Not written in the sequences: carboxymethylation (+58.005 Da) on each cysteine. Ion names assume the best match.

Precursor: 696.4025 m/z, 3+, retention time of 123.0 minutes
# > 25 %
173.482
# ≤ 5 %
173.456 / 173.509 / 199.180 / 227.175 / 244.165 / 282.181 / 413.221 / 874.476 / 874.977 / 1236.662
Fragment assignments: 244.165 y2+; 1236.662 y11+; 874.476 y16++; 227.175 b2+; 199.180 a2+; 874.977 y16++ 13C
Top candidate: ILIPALMVTAENDLVLHPK (tentative, 60%) or something unlisted (tentative, 40%)

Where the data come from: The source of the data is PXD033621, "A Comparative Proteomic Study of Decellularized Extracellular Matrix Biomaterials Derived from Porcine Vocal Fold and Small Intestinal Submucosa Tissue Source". Sample origin: Sus scrofa. Experimental condition: material: vocal fold; treatment: decellularized. Enzymatic digestion was performed using trypsin. The instrument in this experiment was Orbitrap Fusion.